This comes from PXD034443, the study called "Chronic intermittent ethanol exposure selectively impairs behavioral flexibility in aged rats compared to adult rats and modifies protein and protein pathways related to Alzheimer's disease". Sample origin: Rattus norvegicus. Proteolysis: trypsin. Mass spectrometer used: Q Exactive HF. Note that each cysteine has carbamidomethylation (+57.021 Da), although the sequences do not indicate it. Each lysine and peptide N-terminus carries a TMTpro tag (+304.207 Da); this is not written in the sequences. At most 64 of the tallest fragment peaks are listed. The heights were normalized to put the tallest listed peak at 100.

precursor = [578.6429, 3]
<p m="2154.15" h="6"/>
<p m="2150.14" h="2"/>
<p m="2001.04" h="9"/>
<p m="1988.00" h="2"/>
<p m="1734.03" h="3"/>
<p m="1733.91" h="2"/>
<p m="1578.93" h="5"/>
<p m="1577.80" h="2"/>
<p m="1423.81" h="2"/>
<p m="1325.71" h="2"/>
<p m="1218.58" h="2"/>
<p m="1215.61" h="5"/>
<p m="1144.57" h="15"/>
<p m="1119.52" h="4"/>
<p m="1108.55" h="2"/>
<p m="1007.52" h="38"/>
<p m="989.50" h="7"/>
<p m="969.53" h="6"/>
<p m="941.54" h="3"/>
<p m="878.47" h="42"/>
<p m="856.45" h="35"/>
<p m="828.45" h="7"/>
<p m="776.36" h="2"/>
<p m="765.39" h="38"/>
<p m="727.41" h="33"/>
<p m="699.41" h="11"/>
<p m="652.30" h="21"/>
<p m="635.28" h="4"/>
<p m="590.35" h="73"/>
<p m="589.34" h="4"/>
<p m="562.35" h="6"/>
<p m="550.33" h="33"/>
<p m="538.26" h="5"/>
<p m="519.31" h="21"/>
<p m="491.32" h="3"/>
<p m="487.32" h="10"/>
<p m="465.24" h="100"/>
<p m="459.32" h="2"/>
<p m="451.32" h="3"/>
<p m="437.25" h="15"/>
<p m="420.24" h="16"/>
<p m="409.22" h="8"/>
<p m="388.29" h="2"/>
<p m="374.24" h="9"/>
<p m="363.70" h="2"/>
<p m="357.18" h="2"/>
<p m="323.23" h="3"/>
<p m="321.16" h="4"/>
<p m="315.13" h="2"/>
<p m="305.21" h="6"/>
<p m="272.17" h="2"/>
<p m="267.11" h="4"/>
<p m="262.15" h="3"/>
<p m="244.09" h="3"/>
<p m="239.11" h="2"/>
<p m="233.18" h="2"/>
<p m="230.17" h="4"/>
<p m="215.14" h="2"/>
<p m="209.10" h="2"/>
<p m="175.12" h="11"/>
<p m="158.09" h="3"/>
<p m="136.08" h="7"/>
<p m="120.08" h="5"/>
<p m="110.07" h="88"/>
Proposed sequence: DVAHEILNEAYR (very strong, 99%)
PTMs: only the fixed ones; Chemical formula: C70[13C]7H121N19[15N]2O24; Error: -0.0 ppm; Explained intensity: 69%; Cleavages seen: 10 of 11; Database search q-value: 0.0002; Neutral mass: 1732.907 Da
Interpreted peaks:
<p m="2154.15" h="6"/> (n/a)
<p m="2150.14" h="2"/> (n/a)
<p m="2001.04" h="9"/> (n/a)
<p m="1988.00" h="2"/> (n/a)
<p m="1734.03" h="3"/> (n/a)
<p m="1733.91" h="2"/> (p+)
<p m="1578.93" h="5"/> (n/a)
<p m="1577.80" h="2"/> (n/a)
<p m="1423.81" h="2"/> (n/a)
<p m="1325.71" h="2"/> (b9+)
<p m="1218.58" h="2"/> (n/a)
<p m="1215.61" h="5"/> (y10+)
<p m="1144.57" h="15"/> (y9+)
<p m="1119.52" h="4"/> (n/a)
<p m="1108.55" h="2"/> (n/a)
<p m="1007.52" h="38"/> (y8+)
<p m="989.50" h="7"/> (y8-H2O+)
<p m="969.53" h="6"/> (b6+)
<p m="941.54" h="3"/> (a6+)
<p m="878.47" h="42"/> (y7+)
<p m="856.45" h="35"/> (b5+)
<p m="828.45" h="7"/> (a5+)
<p m="776.36" h="2"/> (n/a)
<p m="765.39" h="38"/> (y6+)
<p m="727.41" h="33"/> (b4+)
<p m="699.41" h="11"/> (a4+)
<p m="652.30" h="21"/> (y5+)
<p m="635.28" h="4"/> (y5-NH3+)
<p m="590.35" h="73"/> (b3+)
<p m="589.34" h="4"/> (n/a)
<p m="562.35" h="6"/> (a3+)
<p m="550.33" h="33"/> (n/a)
<p m="538.26" h="5"/> (y4+)
<p m="519.31" h="21"/> (b2+)
<p m="491.32" h="3"/> (a2+)
<p m="487.32" h="10"/> (n/a)
<p m="465.24" h="100"/> (n/a)
<p m="459.32" h="2"/> (n/a)
<p m="451.32" h="3"/> (n/a)
<p m="437.25" h="15"/> (n/a)
<p m="420.24" h="16"/> (b1+)
<p m="409.22" h="8"/> (y3+)
<p m="388.29" h="2"/> (n/a)
<p m="374.24" h="9"/> (n/a)
<p m="363.70" h="2"/> (n/a)
<p m="357.18" h="2"/> (LNE internal)
<p m="323.23" h="3"/> (n/a)
<p m="321.16" h="4"/> (y2-NH3+)
<p m="315.13" h="2"/> (NEA internal)
<p m="305.21" h="6"/> (whole tag)
<p m="272.17" h="2"/> (n/a)
<p m="267.11" h="4"/> (HE internal)
<p m="262.15" h="3"/> (n/a)
<p m="244.09" h="3"/> (NE internal)
<p m="239.11" h="2"/> (HE-CO internal)
<p m="233.18" h="2"/> (n/a)
<p m="230.17" h="4"/> (n/a)
<p m="215.14" h="2"/> (n/a)
<p m="209.10" h="2"/> (AH internal)
<p m="175.12" h="11"/> (y1+)
<p m="158.09" h="3"/> (y1-NH3+)
<p m="136.08" h="7"/> (Imm-Y)
<p m="120.08" h="5"/> (n/a)
<p m="110.07" h="88"/> (Imm-H)